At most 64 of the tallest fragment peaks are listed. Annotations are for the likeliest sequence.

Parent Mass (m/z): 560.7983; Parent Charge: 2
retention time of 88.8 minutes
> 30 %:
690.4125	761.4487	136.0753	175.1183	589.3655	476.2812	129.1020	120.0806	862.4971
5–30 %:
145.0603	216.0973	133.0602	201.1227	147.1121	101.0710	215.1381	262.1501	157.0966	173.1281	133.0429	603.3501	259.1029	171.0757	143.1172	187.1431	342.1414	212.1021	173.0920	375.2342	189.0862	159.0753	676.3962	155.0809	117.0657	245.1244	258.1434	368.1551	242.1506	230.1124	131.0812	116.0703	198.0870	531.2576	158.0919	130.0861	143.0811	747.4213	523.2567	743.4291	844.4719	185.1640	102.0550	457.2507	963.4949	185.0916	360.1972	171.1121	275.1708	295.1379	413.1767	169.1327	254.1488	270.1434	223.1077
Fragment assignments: y1+ +R (175.1183); y2+ +S (262.1501); y3+ +I (375.2342); y4+ +T (476.2812); y5+ +L (589.3655); y6+ +T (690.4125); y7+ +A (761.4487); y8+ +T (862.4971); b2+ +SG (145.0603); b3+ +N (259.1029); y1-NH3+ (158.0919); y2-NH3+ (245.1244); b4-H2O+ (342.1414); b5-H2O+ (413.1767); a2+ (117.0657); int(TA-H2O) (155.0809); int(TA) (173.0920); int(IS-CO) (173.1281); int(TL-CO) (187.1431); int(NT-H2O) (198.0870); int(IS) (201.1227); int(TL) (215.1381); int(NT) (216.0973)
Peptide call: SGNTATLTISR
Assignment confidence: very high, 99%
Monoisotopic mass: 1119.5884 Da; Precursor mass error: -5.7 ppm; Share of listed intensity explained: 52%

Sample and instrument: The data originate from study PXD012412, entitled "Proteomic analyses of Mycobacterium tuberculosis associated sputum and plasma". Species listed for the study: Mycobacterium tuberculosis and Homo sapiens. Recorded for this sample: extract: FASP tryptic digest. The protease used was trypsin. The instrument was Q Exactive, and the fragmentation method was HCD.